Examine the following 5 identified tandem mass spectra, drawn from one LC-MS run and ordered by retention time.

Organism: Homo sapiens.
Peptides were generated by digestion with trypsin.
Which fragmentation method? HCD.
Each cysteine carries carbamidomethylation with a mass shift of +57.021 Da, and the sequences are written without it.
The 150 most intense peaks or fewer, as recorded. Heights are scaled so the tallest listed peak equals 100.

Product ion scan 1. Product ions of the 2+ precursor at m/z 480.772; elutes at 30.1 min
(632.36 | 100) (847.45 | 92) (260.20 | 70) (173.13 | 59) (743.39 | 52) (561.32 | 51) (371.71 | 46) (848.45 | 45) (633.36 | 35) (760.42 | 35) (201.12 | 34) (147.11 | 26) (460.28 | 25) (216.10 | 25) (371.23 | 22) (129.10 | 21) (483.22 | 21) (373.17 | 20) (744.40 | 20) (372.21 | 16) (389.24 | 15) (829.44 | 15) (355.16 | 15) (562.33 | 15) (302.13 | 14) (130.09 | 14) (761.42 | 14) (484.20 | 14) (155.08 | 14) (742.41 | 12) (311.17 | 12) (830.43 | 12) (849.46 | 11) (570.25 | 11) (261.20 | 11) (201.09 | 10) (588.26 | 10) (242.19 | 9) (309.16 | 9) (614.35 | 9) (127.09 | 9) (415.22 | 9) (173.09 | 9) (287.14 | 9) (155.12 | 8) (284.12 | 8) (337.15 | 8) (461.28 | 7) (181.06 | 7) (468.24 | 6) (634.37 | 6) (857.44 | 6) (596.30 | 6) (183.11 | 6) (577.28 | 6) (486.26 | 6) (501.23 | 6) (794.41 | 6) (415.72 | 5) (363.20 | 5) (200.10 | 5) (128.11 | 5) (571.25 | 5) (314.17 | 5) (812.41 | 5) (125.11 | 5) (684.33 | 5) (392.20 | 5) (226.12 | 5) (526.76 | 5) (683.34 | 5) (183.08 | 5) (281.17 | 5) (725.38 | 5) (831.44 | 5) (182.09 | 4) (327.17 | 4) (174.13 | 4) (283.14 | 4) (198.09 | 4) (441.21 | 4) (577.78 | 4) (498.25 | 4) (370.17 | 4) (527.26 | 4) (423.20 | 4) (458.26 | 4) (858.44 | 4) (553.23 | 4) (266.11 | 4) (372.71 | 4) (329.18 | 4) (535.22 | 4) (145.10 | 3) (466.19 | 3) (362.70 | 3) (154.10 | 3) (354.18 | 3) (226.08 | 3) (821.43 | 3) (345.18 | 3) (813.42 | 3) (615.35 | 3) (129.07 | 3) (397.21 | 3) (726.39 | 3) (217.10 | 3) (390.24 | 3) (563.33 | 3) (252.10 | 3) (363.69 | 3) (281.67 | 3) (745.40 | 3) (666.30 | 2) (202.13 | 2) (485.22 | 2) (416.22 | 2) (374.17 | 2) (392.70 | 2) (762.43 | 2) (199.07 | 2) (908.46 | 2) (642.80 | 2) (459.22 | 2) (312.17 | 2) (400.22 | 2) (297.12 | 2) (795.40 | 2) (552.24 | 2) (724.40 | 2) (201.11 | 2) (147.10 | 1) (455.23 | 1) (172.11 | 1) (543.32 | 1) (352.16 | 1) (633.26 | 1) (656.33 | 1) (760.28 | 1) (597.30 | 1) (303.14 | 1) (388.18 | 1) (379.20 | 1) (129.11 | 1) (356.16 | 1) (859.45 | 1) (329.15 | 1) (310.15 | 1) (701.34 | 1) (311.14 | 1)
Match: ISQATAQ[Deamidated]IK
How sure: confident
Chemical formula: C41H73N11O15
Calculated mass: 959.5288 Da
Neutral mass: 959.529 Da
Fragment assignments:
y1 +K: 147.11
y2 +I: 260.20
y3 +Q[Deamidated]: 389.24
y4 +A: 460.28
y5 +T: 561.32
y5(2+): 281.17
y6 +A: 632.36
y7 +Q: 760.42
y8 +S: 847.45
b2 +IS: 201.12
b3 +Q: 329.18
b4 +A: 400.22
b7 +TAQ[Deamidated]: 701.34
y1-H2O: 129.10
y1-NH3: 130.09
y2-H2O: 242.19
y3-H2O: 371.23
y5-H2O: 543.32
y6-H2O: 614.35
y7-H2O: 742.41
y7-NH3: 743.39
y7-H2O(2+): 371.71
y8-H2O: 829.44
y8-NH3: 830.43
y8-H2O(2+): 415.22
y8-NH3(2+): 415.72
b2-H2O: 183.11
b3-H2O: 311.17
b7-H2O: 683.34
a2: 173.13
internal-AT-CO: 145.10
internal-AT-H2O: 155.08
internal-QA-CO: 172.11
internal-AT: 173.09
internal-SQ-H2O: 198.09
internal-QA: 200.10
internal-AQ[Deamidated]: 201.09
internal-SQ: 216.10
internal-TAQ[Deamidated]-H2O: 284.12
internal-SQA: 287.14
internal-TAQ[Deamidated]: 302.13
internal-AQ[Deamidated]I: 314.17
internal-ATAQ[Deamidated]: 373.17
internal-SQAT: 388.18
a2 M+1: 174.13
internal-QA M+1: 201.11
b2 M+1: 202.13
internal-SQ M+1: 217.10
y2 M+1: 261.20
y5(2+) M+1: 281.67
internal-TAQ[Deamidated] M+1: 303.14
b3-H2O M+1: 312.17
y7-H2O(2+) M+1: 372.21
y7-H2O(2+) M+2: 372.71
internal-ATAQ[Deamidated] M+1: 374.17
y3 M+1: 390.24
y8-NH3(2+) M+1: 416.22
y4 M+1: 461.28
y5 M+1: 562.33
y5 M+2: 563.33
y6-H2O M+1: 615.35
y6 M+1: 633.36
y6 M+2: 634.37
y7-NH3 M+1: 744.40
y7-NH3 M+2: 745.40
y7 M+1: 761.42
y7 M+2: 762.43
y8-NH3 M+1: 831.44
y8 M+1: 848.45
y8 M+2: 849.46

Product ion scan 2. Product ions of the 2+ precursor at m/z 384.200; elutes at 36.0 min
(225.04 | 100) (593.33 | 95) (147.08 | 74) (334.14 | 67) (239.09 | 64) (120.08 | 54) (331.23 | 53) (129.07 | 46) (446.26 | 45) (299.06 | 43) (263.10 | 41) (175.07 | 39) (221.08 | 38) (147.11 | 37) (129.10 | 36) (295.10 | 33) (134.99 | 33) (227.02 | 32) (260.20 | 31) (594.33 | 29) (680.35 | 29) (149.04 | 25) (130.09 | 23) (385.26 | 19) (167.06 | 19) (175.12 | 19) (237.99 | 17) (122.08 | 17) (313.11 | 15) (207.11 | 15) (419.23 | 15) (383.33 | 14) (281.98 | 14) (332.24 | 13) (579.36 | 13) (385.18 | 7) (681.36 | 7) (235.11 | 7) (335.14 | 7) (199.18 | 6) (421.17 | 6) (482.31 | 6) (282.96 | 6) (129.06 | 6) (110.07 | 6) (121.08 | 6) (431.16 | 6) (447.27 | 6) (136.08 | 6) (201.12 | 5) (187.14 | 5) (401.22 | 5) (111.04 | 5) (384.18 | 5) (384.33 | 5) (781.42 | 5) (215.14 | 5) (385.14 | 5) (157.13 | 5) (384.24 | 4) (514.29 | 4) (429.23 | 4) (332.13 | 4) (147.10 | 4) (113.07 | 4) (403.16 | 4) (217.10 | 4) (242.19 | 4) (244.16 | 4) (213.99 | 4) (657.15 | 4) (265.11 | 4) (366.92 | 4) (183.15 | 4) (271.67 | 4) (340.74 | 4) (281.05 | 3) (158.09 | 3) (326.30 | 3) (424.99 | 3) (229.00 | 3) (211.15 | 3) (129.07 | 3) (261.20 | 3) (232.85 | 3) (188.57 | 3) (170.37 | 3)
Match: SSFDALK
How sure: confident
Chemical formula: C34H54N8O12
Calculated mass: 766.3861 Da
Neutral mass: 766.385 Da
Fragment assignments:
y1 +K: 147.11
y2 +L: 260.20
y3 +A: 331.23
y4 +D: 446.26
y5 +F: 593.33
y6 +S: 680.35
b2 +SS: 175.07
y1-H2O: 129.10
y1-NH3: 130.09
y2-H2O: 242.19
y4-NH3: 429.23
a2: 147.08
internal-FDA: 334.14
internal-SFDA: 421.17
imm. F: 120.08
imm. F M+1: 121.08
y2 M+1: 261.20
y3 M+1: 332.24
internal-FDA M+1: 335.14
y5 M+1: 594.33
y6 M+1: 681.36

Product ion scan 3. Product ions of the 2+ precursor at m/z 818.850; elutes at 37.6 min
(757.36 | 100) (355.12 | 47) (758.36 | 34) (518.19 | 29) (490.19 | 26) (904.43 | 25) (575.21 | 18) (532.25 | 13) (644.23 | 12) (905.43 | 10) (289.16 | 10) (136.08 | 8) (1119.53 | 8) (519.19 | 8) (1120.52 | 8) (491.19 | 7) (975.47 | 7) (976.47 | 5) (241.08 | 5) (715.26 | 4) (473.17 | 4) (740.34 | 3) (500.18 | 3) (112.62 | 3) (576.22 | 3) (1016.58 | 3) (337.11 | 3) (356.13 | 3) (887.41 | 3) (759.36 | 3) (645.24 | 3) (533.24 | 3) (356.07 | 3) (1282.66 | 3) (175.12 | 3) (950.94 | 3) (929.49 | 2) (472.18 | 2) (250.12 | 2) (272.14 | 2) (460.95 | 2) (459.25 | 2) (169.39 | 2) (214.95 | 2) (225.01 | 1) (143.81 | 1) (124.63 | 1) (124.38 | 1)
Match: [Gln->pyro-Glu]-QENYGSAFPQGGENR
How sure: confident
Chemical formula: C69H97N21O26
Calculated mass: 1635.6914 Da
Neutral mass: 1635.685 Da
Fragment assignments:
y1 +R: 175.12
y2 +N: 289.16
y5 +GGE: 532.25
y7 +PQ: 757.36
y8 +F: 904.43
y9 +A: 975.47
y11 +GS: 1119.53
b2 +[Gln->pyro-Glu]-QE: 241.08
b3 +N: 355.12
b4 +Y: 518.19
b5 +G: 575.21
y2-NH3: 272.14
y7-NH3: 740.34
y8-NH3: 887.41
b3-H2O: 337.11
b4-H2O: 500.18
b6-H2O: 644.23
b7-H2O: 715.26
a4: 490.19
imm. Y: 136.08
b3 M+1: 356.13
a4 M+1: 491.19
b4 M+1: 519.19
b5 M+1: 576.22
b6-H2O M+1: 645.24
y7 M+1: 758.36
y7 M+2: 759.36
y8 M+1: 905.43
y9 M+1: 976.47
y11 M+1: 1120.52

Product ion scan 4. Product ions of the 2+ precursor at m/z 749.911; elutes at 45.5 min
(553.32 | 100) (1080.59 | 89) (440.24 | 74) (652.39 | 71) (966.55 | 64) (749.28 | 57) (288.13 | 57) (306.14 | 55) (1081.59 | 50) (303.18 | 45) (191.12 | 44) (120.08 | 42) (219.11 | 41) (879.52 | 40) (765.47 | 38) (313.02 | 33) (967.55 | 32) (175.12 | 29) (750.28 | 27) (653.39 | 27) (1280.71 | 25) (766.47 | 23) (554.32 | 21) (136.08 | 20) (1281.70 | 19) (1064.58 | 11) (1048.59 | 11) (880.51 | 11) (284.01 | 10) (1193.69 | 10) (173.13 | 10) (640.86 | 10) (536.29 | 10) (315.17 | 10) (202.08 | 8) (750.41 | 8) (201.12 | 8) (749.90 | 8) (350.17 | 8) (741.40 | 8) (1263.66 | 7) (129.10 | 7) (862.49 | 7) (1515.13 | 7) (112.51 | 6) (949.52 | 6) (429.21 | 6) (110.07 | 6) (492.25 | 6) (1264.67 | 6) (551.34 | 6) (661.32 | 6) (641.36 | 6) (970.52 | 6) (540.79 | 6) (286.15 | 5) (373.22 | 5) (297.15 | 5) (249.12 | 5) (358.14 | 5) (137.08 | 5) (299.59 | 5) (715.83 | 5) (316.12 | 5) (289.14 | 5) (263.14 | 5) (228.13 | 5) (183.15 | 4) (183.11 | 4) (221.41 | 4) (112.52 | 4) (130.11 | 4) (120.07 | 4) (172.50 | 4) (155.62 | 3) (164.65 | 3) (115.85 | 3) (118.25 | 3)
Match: AFSLNSNLVLHQR
How sure: confident
Chemical formula: C66H107N21O19
Calculated mass: 1497.8052 Da
Neutral mass: 1497.807 Da
Fragment assignments:
y1 +R: 175.12
y2 +Q: 303.18
y3 +H: 440.24
y4 +L: 553.32
y5 +V: 652.39
y6 +L: 765.47
y7 +N: 879.52
y8 +S: 966.55
y9 +N: 1080.59
y9(2+): 540.79
y11 +SL: 1280.71
y11(2+): 640.86
b2 +AF: 219.11
b3 +S: 306.14
y2-NH3: 286.15
y4-NH3: 536.29
y7-NH3: 862.49
y8-NH3: 949.52
b3-H2O: 288.13
a2: 191.12
precursor-NH3(2+): 741.40
internal-SL-CO: 173.13
internal-SL-H2O: 183.11
internal-SL: 201.12
internal-NS: 202.08
internal-LN: 228.13
internal-SLN-H2O: 297.15
internal-SLN: 315.17
internal-LNSN: 429.21
imm. H: 110.07
imm. F: 120.08
b3-H2O M+1: 289.14
y4 M+1: 554.32
y5 M+1: 653.39
y6 M+1: 766.47
y7 M+1: 880.51
y8 M+1: 967.55
y9 M+1: 1081.59
y11 M+1: 1281.70

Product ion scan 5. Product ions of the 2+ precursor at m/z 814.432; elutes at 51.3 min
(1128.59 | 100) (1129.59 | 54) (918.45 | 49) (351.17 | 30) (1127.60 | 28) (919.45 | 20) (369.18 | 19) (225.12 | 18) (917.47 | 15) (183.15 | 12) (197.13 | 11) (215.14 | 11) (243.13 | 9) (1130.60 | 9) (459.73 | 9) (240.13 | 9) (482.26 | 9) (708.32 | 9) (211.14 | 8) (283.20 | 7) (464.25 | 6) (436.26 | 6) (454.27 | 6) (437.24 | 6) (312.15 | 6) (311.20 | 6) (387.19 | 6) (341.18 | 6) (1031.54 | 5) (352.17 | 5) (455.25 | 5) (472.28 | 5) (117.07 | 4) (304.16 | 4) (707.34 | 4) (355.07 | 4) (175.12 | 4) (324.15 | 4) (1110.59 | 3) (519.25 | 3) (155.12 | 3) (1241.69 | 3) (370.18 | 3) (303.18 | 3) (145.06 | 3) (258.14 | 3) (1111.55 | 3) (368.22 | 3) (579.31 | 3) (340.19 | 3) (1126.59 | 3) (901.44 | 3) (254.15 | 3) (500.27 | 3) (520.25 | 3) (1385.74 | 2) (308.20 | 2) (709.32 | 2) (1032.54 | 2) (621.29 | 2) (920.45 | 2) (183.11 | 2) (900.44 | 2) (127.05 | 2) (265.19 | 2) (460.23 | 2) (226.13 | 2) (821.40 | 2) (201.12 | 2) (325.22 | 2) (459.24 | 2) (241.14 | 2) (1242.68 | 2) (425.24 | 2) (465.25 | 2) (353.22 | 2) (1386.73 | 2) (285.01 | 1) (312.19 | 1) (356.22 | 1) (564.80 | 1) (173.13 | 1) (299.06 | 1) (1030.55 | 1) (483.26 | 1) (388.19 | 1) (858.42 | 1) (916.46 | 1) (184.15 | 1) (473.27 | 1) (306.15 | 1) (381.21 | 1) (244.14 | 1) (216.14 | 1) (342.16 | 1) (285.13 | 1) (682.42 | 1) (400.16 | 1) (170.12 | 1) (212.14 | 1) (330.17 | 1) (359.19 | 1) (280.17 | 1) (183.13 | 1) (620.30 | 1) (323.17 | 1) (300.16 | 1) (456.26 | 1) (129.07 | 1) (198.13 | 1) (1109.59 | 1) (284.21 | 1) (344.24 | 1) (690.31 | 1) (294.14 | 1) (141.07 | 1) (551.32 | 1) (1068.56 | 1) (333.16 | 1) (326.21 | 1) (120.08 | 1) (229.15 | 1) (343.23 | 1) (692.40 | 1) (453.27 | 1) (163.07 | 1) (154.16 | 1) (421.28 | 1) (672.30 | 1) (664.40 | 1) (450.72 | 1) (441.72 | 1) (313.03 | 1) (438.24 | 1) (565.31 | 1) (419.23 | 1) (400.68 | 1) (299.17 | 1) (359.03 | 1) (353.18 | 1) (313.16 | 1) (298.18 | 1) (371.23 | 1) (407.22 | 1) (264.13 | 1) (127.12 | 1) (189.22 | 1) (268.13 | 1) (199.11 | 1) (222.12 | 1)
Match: ELGSLPLPLSTSEQ[Deamidated]R
How sure: confident
Chemical formula: C70H118N18O26
Calculated mass: 1626.8465 Da
Neutral mass: 1626.849 Da
Fragment assignments:
y1 +R: 175.12
y2 +Q[Deamidated]: 304.16
y5 +TSE: 621.29
y6 +S: 708.32
y7 +L: 821.40
y8 +P: 918.45
y8(2+): 459.73
y9 +L: 1031.54
y10 +P: 1128.59
y10(2+): 564.80
y11 +L: 1241.69
y13 +GS: 1385.74
b2 +EL: 243.13
b3 +G: 300.16
b4 +S: 387.19
b5 +L: 500.27
y6-H2O: 690.31
y8-H2O: 900.44
y8-NH3: 901.44
y8-H2O(2+): 450.72
y10-H2O: 1110.59
y10-NH3: 1111.55
b2-H2O: 225.12
b4-H2O: 369.18
b5-H2O: 482.26
b6-H2O: 579.31
b7-H2O: 692.40
a2: 215.14
a4: 359.19
a5: 472.28
internal-GS-CO: 117.07
internal-GS-H2O: 127.05
internal-GS: 145.06
internal-SL-CO: 173.13
internal-SL-H2O: 183.11
internal-LP-CO: 183.15
internal-SL: 201.12
internal-LP: 211.14
internal-LGS-H2O: 240.13
internal-LGS: 258.14
internal-SLP-H2O: 280.17
internal-SLP: 298.18
internal-PLP: 308.20
internal-LGSL: 371.23
internal-LPLP: 421.28
internal-LP-CO M+1: 184.15
a2 M+1: 216.14
b2-H2O M+1: 226.13
internal-LGS-H2O M+1: 241.14
b2 M+1: 244.14
b4-H2O M+1: 370.18
b4 M+1: 388.19
y8(2+) M+1: 460.23
b5-H2O M+1: 483.26
y6 M+1: 709.32
y8 M+1: 919.45
y8 M+2: 920.45
y9 M+1: 1032.54
y10 M+1: 1129.59
y10 M+2: 1130.60
y13 M+1: 1386.73